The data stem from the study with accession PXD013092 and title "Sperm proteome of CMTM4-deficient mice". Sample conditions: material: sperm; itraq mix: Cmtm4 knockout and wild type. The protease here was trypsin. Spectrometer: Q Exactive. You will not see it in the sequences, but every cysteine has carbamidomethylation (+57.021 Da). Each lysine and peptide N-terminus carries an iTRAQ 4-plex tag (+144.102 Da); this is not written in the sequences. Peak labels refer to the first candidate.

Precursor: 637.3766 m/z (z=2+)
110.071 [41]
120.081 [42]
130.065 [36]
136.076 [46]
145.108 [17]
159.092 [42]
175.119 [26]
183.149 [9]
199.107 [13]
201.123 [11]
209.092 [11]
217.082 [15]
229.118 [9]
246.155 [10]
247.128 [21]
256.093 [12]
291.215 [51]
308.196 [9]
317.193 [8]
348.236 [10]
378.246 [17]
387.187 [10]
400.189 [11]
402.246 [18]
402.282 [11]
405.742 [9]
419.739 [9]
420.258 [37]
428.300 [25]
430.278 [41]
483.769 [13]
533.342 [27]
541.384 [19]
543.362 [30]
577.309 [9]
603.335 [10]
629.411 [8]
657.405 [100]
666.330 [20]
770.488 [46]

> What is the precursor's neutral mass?
1272.739 Da, found by subtracting 1.00728 from the m/z and multiplying the difference by 2.

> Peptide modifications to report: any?
Modifications to report: none.

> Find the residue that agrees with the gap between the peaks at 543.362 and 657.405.
The distance between the peaks is 114.043, which fits the residue mass of asparagine (N), 114.043.

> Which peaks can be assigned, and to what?
- y2 +DL, 247.128
- b1 +T, 246.155
- b2 +A, 317.193
- b3 +L, 430.278
- b4 +L, 543.362
- b5 +N, 657.405
- b6 +L, 770.488
- y2-18, 229.118
- y4-18, 387.187
- a3, 402.282
- a5, 629.411
- intact tag, 145.108

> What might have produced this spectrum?
TALLNLVGTDL
Est. probability: 99%
Alternatives: none

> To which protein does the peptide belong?
Annexin A8 (Anxa8, O35640), residues 317 to 327.

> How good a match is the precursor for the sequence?
The m/z calculates to 637.3778, so the error is -1.9 ppm.